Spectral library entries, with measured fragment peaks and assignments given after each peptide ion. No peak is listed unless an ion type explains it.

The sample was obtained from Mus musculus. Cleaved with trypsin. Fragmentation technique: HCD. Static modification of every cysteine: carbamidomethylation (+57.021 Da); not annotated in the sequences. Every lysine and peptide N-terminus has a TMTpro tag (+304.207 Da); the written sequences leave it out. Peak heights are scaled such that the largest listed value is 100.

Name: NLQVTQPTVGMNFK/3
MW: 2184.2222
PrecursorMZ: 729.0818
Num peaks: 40
171.113 10 internal-PT-28
173.129 5 internal-VT-28
181.097 26 internal-PT-18
183.113 11 internal-VT-18
199.108 11 internal-PT
201.123 5 internal-VT
212.103 4 internal-TQ-18
230.114 17 internal-TQ
305.215 6 tag ion
355.198 10 internal-PTVG
419.258 33 b1
451.320 50 y1
504.347 4 a2
532.342 30 b2
590.822 4 y8-17^2
598.389 41 y2
599.335 22 y8^2
600.281 4 internal-PTVGMN
632.405 6 a3
654.359 4 y9-18^2
660.400 100 b3
695.405 7 y3-17
712.432 49 y3
731.474 7 a4
759.469 68 b4
842.507 21 b5-18
843.470 19 y4
860.517 39 b5
883.467 11 y5-17
900.493 93 y5
960.580 10 a6
970.565 26 b6-18
988.575 95 b6
999.562 17 y6
1100.610 8 y7
1168.664 4 b8-18
1179.650 5 y8-18
1180.638 9 y8-17
1186.675 4 b8
1197.662 49 y8
How sure: 0.99

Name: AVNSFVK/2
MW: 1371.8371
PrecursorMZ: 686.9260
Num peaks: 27
305.214 35 tag ion
348.256 20 a1
376.251 92 b1
447.326 9 a2
451.320 100 y1
475.320 57 b2
550.389 43 y2
561.368 3 a3
589.363 43 b3
648.400 8 a4
658.386 6 b4-18
676.394 40 b4
677.921 19 parent-18^2
678.412 45 parent-17^2
697.456 34 y3
784.488 42 y4
795.468 19 a5
805.453 16 b5-18
806.443 3 b5-17
823.463 69 b5
880.520 4 y5-18
881.506 6 y5-17
894.536 11 a6
898.531 70 y5
905.508 4 b6-17
922.531 82 b6
997.599 53 y6
How sure: 0.99

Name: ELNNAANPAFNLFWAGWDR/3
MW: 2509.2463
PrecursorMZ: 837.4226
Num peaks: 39
120.081 30 imm. F
141.102 20 internal-PA-28
158.093 10 y1-17
159.091 19 imm. W
169.097 26 internal-PA
175.119 52 y1
186.088 9 internal-NA
212.103 21 internal-NP
229.093 8 internal-NN
262.119 10 internal-FN
283.140 11 internal-ANP
290.146 9 y2
316.166 10 internal-PAF
430.209 17 internal-NPAF
434.257 51 b1
533.247 32 y4
543.291 16 internal-PAFNL
547.343 30 b2
604.283 43 y5
661.384 76 b3
747.431 8 a4
775.427 69 b4
790.363 60 y6
818.469 8 a5
846.464 49 b5
917.501 75 b6
937.430 86 y7
1003.550 10 a7
1014.517 14 b7-17
1031.544 100 b7
1050.515 30 y8
1164.559 49 y9
1311.627 67 y10
1382.664 17 y11
1479.719 74 y12
1480.721 76 y12 M+1
1593.762 15 y13
1594.768 23 y13 M+1
1664.797 10 y14
How sure: 0.99

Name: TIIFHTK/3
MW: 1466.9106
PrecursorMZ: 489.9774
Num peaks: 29
120.081 59 imm. F
239.114 6 internal-HT
257.140 4 internal-FH-28
285.135 11 internal-FH
305.214 6 tag ion
336.212 29 y3-18^2
345.217 22 y3^2
406.262 18 b1
409.746 10 y4-18^2
418.751 7 y4^2
451.320 41 y1
458.783 11 b5^2
475.294 2 y5^2
483.975 59 parent-18^3
501.336 4 b2-18
509.307 10 b6^2
519.346 57 b2
534.358 8 y2-18
552.368 100 y2
604.436 8 a3
632.430 94 b3
671.416 14 y3-18
689.427 32 y3
751.504 12 a4
779.499 87 b4
818.486 4 y4-18
836.495 15 y4
916.558 4 b5
949.578 3 y5
How sure: 0.99

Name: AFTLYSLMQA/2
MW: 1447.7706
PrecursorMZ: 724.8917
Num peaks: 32
120.081 4 imm. F
136.076 47 imm. Y
173.129 3 internal-SL-28
200.103 43 y2-18
201.087 32 y2-17
201.123 4 internal-SL
217.137 5 internal-LM-28
218.113 20 y2
233.092 18 internal-YS-18
245.132 4 internal-LM
251.103 2 internal-YS
260.106 21 internal-MQ
305.214 3 tag ion
332.128 6 y3-17
349.154 6 y3
376.251 12 b1
523.319 16 b2
596.370 3 a3
606.357 18 b3-18
624.367 64 b3
709.454 8 a4
719.441 10 b4-18
737.451 100 b4
872.519 5 a5
900.514 35 b5
959.552 5 a6
969.535 96 b6-18
987.546 51 b6
1072.638 4 a7
1082.619 36 b7-18
1100.631 16 b7
1231.669 11 b8
How sure: 0.99